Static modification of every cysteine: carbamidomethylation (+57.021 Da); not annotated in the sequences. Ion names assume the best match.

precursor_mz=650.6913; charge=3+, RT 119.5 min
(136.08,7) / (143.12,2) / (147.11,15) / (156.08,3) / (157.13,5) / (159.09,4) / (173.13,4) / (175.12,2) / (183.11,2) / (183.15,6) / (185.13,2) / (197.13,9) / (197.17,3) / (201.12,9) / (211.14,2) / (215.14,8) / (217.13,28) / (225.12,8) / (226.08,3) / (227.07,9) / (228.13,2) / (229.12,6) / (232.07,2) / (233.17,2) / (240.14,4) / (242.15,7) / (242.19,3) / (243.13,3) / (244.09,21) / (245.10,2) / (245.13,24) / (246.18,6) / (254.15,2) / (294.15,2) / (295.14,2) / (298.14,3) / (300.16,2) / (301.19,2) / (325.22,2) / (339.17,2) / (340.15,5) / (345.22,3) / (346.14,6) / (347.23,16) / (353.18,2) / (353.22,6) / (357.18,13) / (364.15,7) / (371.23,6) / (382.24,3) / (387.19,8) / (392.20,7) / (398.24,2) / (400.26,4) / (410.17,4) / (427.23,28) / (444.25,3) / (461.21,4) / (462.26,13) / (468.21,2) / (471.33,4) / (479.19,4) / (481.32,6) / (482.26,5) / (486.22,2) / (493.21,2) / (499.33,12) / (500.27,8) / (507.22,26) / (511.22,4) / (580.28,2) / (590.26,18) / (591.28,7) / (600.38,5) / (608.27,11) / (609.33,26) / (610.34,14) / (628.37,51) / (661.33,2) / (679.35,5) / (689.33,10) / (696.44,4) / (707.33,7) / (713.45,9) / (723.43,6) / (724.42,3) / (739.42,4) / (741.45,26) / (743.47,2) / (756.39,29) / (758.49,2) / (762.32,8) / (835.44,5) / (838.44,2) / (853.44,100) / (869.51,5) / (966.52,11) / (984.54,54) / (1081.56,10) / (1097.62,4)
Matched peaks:
y1: 147.11
y2: 246.18
y3: 347.23
y4: 462.26
y5: 609.33
y6: 756.39
y7: 853.44
y7++: 427.23
y8: 966.52
y9: 1081.56
b2: 242.19
b4: 400.26
b5: 499.33
b6: 628.37
b7: 741.45
b7++: 371.23
b8: 869.51
b9: 984.54
b10: 1097.62
y4-H2O: 444.25
y7-H2O: 835.44
b4-H2O: 382.24
b5-H2O: 481.32
b7-H2O: 723.43
b7-NH3: 724.42
a5: 471.33
a7: 713.45
int. TV-CO: 173.13
int. TV-H2O: 183.11
int. LP-CO: 183.15
int. TV: 201.12
int. LP: 211.14
int. EI-CO: 215.14
int. PF-CO: 217.13
int. EI-H2O: 225.12
int. VE: 229.12
int. IQ: 242.15
int. EI: 243.13
int. QD: 244.09
int. PF: 245.13
int. FF: 295.14
int. FDT-H2O: 346.14
int. IQD: 357.18
int. FDT: 364.15
int. GTVE: 387.19
int. PFF: 392.20
int. FFD: 410.17
int. EIQD: 486.22
int. PFFD: 507.22
int. PFFDT: 608.27
Candidate: KLGTVEIQDLPFFDTVK
Conf.: 99%
Mods: none
Molecular formula: C91H144N20O27
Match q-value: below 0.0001
From protein: Glycine cleavage system P protein (LOC100819714, I1M923)
Protein positions: 464-480
Protein's organism: Glycine max
Measured neutral mass: 1949.052 Da
Order not shown by the fragments: K1-L2, G3-T4

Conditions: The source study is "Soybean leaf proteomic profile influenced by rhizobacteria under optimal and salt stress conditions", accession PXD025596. The sample under study is from Glycine max. Leaf protein extracted with a plant total protein kit after methanol/acetone washes, tryptic digestion, shotgun LC-MS/MS on Orbitrap, Mascot search against soybean RefSeq. The sample: material: leaf; setting: growth chamber, vermiculite; time: 28 days after planting. The protease used was trypsin. MS/MS acquired on Q Exactive HF.